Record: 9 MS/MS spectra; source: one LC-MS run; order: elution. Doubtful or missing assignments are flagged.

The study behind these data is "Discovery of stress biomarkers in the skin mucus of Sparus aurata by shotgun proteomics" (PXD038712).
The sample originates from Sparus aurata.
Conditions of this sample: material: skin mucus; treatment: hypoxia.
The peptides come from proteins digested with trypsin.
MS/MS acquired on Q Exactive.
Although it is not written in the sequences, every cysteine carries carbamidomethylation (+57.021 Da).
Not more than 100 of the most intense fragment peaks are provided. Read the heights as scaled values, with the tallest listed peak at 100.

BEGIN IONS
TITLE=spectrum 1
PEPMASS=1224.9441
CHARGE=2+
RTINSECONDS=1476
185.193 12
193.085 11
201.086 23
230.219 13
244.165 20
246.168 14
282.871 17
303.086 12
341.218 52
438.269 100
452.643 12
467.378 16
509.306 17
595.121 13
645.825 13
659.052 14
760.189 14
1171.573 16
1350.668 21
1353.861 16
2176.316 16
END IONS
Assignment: AEESDDDDDDDDESEEEAPPPK
Reliability: 0.60
Peaks accounted for: 244.165 [y2 +PK], 341.218 [y3 +P], 438.269 [y4 +P], 509.306 [y5 +A], 201.086 [b2 +AE]

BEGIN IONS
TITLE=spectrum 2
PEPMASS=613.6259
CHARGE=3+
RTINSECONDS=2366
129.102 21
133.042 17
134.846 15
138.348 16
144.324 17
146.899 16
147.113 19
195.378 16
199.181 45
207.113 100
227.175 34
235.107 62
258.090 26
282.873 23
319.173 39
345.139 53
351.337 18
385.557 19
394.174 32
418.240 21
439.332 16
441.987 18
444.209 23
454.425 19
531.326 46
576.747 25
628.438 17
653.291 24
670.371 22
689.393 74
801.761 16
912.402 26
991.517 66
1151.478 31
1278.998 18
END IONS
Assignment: IITENVPCGTTGTTCSK
Reliability: 0.90
Theoretical neutral mass: 1837.8550 Da; Backbone bonds with an ion: 6 of 16
Peaks accounted for: 147.113 [y1 +K], 394.174 [y3 +CS], 653.291 [y6 +GTT], 912.402 [y9 +GTT], 227.175 [b2 +II], 670.371 [b6], 129.102 [y1-H2O], 1151.478 [y11-H2O], 199.181 [a2], 345.139 [internal-TEN], 444.209 [internal-TENV], 133.042 [imm. C(cam)]
Looks chimeric with: SFSSQSAIVGSR/2 at m/z 613.31, with 235.107 [b2], 319.173 [y3], 418.240 [y4], 531.326 [y5], 689.393 [y7], 991.517 [y10]

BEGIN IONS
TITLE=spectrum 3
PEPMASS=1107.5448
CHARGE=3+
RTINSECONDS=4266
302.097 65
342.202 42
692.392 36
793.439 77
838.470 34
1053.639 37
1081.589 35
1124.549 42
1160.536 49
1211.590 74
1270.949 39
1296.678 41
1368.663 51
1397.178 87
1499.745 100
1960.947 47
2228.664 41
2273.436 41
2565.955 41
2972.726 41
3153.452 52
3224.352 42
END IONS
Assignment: LLDGEGGGSISSSSLSSSSLSSSSASTVTSTTKQK
Reliability: 0.90
Theoretical neutral mass: 3319.6114 Da; Backbone bonds with an ion: 10 of 34
Peaks accounted for: 692.392 [y6], 793.439 [y7 +T], 1499.745 [y15], 1960.947 [y20], 1124.549 [y23^2+ +SSL], 1211.590 [y25^2+ +SS], 1368.663 [y29^2+], 1397.178 [y30^2+ +G], 342.202 [b3 +LLD], 1160.536 [b13], 302.097 [internal-DGE]

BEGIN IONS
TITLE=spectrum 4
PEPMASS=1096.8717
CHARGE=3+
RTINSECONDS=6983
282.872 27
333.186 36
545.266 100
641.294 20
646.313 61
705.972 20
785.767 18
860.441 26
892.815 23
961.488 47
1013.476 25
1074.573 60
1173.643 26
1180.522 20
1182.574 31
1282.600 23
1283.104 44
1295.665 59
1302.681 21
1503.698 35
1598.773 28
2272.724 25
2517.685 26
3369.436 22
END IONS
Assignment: TRSNPENNVGLITMANNCEVLTTLTPDTGR
Reliability: 0.90
Theoretical neutral mass: 3287.5874 Da; Backbone bonds with an ion: 11 of 29
Peaks accounted for: 333.186 [y3 +TGR], 545.266 [y5 +PD], 646.313 [y6 +T], 860.441 [y8 +TL], 961.488 [y9 +T], 1074.573 [y10 +L], 1173.643 [y11 +V], 1302.681 [y12 +E], 1182.574 [b11], 1295.665 [b12 +I], 1598.773 [b15 +TMA]

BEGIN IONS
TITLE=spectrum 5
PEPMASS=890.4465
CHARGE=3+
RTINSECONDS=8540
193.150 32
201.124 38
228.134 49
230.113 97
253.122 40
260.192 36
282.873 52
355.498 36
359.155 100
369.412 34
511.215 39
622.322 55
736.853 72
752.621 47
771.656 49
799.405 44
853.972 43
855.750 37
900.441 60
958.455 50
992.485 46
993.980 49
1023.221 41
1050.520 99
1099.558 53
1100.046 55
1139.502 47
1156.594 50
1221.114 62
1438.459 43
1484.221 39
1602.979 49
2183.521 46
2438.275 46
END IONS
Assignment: TQEIVLADVIDNDSWRLWPAGDR
Reliability: 0.90
Theoretical neutral mass: 2668.3245 Da; Backbone bonds with an ion: 7 of 22
Peaks accounted for: 1156.594 [y9], 622.322 [y10^2+ +S], 736.853 [y12^2+ +ND], 900.441 [y15^2+ +VID], 1099.558 [y19^2+], 230.113 [b2 +TQ], 359.155 [b3 +E]

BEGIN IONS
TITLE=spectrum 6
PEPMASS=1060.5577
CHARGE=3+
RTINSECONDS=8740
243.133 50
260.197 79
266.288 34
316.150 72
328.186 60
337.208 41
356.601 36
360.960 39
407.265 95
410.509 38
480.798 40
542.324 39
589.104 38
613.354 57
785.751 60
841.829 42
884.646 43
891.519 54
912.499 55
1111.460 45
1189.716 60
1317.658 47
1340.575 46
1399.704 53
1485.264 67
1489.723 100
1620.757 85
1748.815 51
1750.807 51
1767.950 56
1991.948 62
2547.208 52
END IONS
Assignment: VLDELTMSRSDLEMQIEGLKEELIFLK
Reliability: 0.90
Theoretical neutral mass: 3178.6505 Da; Backbone bonds with an ion: 9 of 26
Peaks accounted for: 260.197 [y2 +LK], 407.265 [y3 +F], 891.519 [y7], 1189.716 [y10 +GLK], 328.186 [b3 +VLD], 1489.723 [b13], 1620.757 [b14 +M], 1748.815 [b15 +Q], 2547.208 [b22], 316.150 [internal-SDL]

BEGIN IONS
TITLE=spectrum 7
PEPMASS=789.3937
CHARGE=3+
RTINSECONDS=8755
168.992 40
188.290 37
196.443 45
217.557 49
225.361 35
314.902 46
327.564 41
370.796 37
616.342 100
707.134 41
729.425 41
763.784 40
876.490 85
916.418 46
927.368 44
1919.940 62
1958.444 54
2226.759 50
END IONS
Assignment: VAMQDATAQMAMLQFISSGLPR
Reliability: 0.60
Peaks accounted for: 616.342 [y6], 729.425 [y7 +I], 876.490 [y8 +F], 916.418 [b9], 1919.940 [y18-NH3]

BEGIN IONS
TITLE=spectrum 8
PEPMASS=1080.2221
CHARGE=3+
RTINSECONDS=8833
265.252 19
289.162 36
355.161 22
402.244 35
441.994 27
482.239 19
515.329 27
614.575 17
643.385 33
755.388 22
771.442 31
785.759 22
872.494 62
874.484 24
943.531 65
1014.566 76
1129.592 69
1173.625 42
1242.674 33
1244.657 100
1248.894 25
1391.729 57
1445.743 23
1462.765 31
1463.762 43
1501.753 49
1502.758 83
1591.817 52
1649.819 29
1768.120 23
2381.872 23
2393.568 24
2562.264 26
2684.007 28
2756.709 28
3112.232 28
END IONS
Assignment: LELAQYREVAAFAQFGSDLDAATQQLLNR
Reliability: 0.99
Theoretical neutral mass: 3237.6418 Da; Backbone bonds with an ion: 16 of 28
Peaks accounted for: 289.162 [y2 +NR], 402.244 [y3 +L], 515.329 [y4 +L], 643.385 [y5 +Q], 771.442 [y6 +Q], 872.494 [y7 +T], 943.531 [y8 +A], 1014.566 [y9 +A], 1129.592 [y10 +D], 1242.674 [y11 +L], 1501.753 [y14 +GSD], 874.484 [b7], 1173.625 [b10 +EVA], 1244.657 [b11 +A], 1391.729 [b12 +F], 1462.765 [b13 +A], 1445.743 [b13-NH3], 1463.762 [b13 isotope], 1502.758 [y14 isotope]

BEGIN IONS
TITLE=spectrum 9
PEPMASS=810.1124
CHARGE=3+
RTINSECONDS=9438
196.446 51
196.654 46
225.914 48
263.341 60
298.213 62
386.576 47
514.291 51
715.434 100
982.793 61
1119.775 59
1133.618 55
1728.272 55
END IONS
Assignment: IAIIVDDIIDDVGDFVAAAEILK
Reliability: 0.60
Peaks accounted for: 715.434 [y7], 1133.618 [y11], 298.213 [b3 +IAI]